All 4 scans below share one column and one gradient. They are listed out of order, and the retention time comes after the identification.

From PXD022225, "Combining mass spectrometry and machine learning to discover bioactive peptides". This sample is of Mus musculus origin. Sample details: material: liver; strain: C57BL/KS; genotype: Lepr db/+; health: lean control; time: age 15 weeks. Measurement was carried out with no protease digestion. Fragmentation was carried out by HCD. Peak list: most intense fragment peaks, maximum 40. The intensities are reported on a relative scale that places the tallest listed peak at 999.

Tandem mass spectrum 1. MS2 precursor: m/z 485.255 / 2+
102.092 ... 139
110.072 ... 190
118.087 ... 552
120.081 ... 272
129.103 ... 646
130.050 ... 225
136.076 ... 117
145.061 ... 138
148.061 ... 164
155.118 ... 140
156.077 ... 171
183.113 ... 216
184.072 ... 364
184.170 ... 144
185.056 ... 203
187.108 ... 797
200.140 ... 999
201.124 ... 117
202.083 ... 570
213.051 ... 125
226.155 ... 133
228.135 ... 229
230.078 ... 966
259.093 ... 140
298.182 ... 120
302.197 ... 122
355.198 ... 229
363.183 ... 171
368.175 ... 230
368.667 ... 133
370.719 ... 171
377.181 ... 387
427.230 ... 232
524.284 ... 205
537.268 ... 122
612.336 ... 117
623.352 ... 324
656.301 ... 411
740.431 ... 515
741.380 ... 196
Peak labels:
b(2): 230.078
a(2): 202.083
y(1): 118.087
y(7): 740.431
b(6): 656.301
b(7)++: 377.181
internal PKNSPV: 623.352
internal PKNS: 427.230
b(7)-H2O++: 368.175
internal PKNSP: 524.284
y(7)++: 370.719
b(7)-NH3++: 368.667
b(2)-NH3: 213.051
Possible peptides:
- NDPKNSPVV: 0.98
RT (min): 11.6

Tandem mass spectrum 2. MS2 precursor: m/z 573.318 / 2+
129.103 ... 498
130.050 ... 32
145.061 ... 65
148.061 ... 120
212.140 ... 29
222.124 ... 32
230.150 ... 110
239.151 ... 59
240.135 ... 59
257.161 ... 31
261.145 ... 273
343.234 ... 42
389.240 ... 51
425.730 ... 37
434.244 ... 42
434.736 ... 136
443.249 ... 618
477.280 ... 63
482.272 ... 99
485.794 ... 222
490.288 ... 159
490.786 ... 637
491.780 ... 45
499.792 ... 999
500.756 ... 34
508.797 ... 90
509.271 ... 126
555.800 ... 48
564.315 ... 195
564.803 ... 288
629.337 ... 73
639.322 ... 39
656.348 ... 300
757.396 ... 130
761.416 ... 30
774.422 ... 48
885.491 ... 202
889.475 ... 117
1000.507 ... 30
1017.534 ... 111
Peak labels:
b(8)++: 499.792
b(8)-H2O++: 490.786
b(7)++: 443.249
b(5): 656.348
p-NH3++: 564.803
y(2): 261.145
b(7): 885.491
p-H2O++: 564.315
y(4): 490.288
b(7)-NH3++: 434.736
b(6): 757.396
y(8)++: 509.271
y(1): 148.061
y(7): 889.475
y(8): 1017.534
internal TK: 230.150
b(2)-NH3: 240.135
b(2)-H2O: 239.151
y(3): 389.240
internal TKL: 343.234
b(7)-H2O++: 434.244
b(5)-NH3: 639.322
y(8)-NH3++: 500.756
y(1)-H2O: 130.050
b(2): 257.161
y(8)-NH3: 1000.507
y(6): 761.416
internal TK-H2O: 212.140
Possible peptides:
- KQQRDTKLE: 0.99
RT (min): 4.9

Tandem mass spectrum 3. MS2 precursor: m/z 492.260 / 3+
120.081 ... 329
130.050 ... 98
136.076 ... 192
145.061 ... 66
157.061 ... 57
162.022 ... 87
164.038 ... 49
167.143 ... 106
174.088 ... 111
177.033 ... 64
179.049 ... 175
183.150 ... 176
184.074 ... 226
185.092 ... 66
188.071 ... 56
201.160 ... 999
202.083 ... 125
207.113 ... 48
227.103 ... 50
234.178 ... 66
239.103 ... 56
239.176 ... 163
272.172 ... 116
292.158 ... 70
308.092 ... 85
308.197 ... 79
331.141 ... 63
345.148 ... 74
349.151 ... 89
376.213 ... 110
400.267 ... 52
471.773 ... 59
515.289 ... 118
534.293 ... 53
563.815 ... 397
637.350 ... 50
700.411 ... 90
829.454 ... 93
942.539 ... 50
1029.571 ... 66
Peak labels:
y(10)++: 563.815
imm F: 120.081
b(2)-H2O: 184.074
b(2): 202.083
y(9)++: 515.289
y(2): 272.172
a(2): 174.088
y(10)+++: 376.213
y(7): 829.454
y(6): 700.411
b(3): 349.151
y(9): 1029.571
internal PS: 185.092
b(3)-H2O: 331.141
y(8)++: 471.773
y(3): 400.267
y(8): 942.539
y(11)++: 637.350
Possible peptides:
- NSFPSLENSVKPR: 0.99
RT (min): 82.1

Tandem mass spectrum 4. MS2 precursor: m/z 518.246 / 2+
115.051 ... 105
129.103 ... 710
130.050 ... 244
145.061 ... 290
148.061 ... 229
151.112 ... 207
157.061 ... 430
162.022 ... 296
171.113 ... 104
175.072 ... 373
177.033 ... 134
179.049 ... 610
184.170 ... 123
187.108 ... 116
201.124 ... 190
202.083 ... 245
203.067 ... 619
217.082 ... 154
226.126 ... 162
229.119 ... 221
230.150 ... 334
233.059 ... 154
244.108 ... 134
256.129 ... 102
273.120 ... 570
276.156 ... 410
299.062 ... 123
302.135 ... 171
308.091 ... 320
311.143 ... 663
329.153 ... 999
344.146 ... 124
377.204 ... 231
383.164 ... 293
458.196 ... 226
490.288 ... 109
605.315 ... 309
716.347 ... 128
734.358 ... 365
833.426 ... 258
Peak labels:
b(2): 203.067
y(2): 276.156
a(2): 175.072
y(6): 734.358
y(5): 605.315
y(7): 833.426
y(1)-H2O: 130.050
y(3): 377.204
y(1): 148.061
b(3): 302.135
y(6)-H2O: 716.347
internal DVE: 344.146
y(4): 490.288
Possible peptides:
- SDVEDLTKE: 0.99
RT (min): 22.4